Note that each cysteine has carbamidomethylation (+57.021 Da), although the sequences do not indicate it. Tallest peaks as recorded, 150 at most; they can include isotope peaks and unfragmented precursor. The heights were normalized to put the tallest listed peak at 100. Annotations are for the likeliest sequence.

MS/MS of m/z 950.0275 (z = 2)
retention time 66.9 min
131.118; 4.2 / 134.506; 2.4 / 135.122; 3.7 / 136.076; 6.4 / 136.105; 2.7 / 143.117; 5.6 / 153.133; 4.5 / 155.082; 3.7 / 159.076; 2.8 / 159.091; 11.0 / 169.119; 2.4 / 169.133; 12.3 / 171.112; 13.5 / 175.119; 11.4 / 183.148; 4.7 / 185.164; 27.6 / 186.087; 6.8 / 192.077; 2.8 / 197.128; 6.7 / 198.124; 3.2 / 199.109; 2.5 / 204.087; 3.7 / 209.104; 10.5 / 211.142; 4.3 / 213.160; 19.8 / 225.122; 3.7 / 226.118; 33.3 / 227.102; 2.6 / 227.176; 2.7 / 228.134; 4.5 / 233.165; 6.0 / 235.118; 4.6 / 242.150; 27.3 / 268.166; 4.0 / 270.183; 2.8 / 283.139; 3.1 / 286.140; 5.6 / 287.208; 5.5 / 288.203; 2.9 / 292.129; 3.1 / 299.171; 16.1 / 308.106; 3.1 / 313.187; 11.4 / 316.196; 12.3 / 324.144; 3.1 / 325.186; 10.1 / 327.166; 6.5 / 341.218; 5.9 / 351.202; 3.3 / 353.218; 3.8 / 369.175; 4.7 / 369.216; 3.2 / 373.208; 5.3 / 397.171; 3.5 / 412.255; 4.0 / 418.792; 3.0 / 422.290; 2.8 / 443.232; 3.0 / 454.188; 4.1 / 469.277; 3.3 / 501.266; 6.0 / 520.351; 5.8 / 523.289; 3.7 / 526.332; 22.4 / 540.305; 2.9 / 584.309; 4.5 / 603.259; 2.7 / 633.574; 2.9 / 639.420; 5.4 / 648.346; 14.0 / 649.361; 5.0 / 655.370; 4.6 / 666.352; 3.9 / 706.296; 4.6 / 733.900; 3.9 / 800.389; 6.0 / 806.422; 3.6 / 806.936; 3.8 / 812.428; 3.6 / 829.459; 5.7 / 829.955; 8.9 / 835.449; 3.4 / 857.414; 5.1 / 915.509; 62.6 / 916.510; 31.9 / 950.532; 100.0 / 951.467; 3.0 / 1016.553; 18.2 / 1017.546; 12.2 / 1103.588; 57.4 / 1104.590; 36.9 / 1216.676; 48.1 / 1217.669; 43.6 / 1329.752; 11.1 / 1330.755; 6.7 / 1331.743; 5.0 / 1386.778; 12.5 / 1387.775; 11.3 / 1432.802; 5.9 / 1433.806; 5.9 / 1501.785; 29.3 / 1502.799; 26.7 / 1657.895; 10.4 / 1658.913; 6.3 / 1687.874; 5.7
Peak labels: 175.119 (y1 +R), 288.203 (y2 +I), 648.346 (y5 +SCI), 915.509 (y8 +PAV), 1016.553 (y9 +T), 1103.588 (y10 +S), 1216.676 (y11 +L), 1329.752 (y12 +I), 1386.778 (y13 +G), 1501.785 (y14 +N[+0.9840]), 213.160 (b2 +VI), 270.183 (b3 +G), 806.422 (y15-H2O(2+)), 666.352 (b7-NH3), 185.164 (a2), 143.117 (IG-CO internal), 171.112 (IG internal), 186.087 (GQ internal), 199.109 (TP internal), 227.176 (IL internal), 268.166 (PAV internal), 286.140 (N[+0.9840]GI internal), 299.171 (IGQ internal), 369.216 (TPAV internal), 916.510 (y8 isotope), 1104.590 (y10 isotope), 1217.669 (y11 isotope), 1330.755 (y12 isotope), 1387.775 (y13 isotope), 1502.799 (y14 isotope)
Candidates: {"VIGQN[+0.9840]GILSTPAVSCIIR": "98%"}
Chemical formula: C82H143N23O26S
Theoretical neutral mass: 1898.0295 Da
Matched intensity: 50%
Cleavages seen: 12 of 17

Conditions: The sample was sourced from Homo sapiens. Ions fragmented via HCD.